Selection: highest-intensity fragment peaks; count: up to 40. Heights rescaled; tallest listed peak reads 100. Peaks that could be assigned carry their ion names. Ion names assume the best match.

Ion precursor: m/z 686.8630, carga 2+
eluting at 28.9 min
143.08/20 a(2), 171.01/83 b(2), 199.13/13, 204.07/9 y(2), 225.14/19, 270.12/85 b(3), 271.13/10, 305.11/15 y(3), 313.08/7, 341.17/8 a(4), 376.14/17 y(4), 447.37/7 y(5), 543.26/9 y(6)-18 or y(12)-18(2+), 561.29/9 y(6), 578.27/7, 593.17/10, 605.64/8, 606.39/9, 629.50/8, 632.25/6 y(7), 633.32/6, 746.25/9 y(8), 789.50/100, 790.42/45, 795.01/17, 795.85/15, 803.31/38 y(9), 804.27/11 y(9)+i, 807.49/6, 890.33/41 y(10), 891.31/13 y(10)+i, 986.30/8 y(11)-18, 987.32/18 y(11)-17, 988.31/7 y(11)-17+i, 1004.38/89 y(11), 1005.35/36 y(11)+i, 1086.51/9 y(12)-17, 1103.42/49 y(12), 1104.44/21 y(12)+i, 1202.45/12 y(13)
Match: AVVVNSGNANAATGK
How sure: very high
Matched intensity: 69%
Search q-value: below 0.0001
Measured neutral mass: 1371.711 Da
Order not shown by the fragments: A1-V2, G14-K15

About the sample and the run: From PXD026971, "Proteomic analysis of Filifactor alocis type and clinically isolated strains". Organism of origin: Filifactor alocis. Experimental condition: material: cells; medium: fastidious anaerobe agar; time: 3 days; extract: tryptic digest (PreOmics iST). Proteins were subjected to digestion with trypsin. Peptides were fragmented with HCD and the spectra were recorded on Orbitrap Fusion. Fragment masses are of low resolution, good to about 0.5 m/z.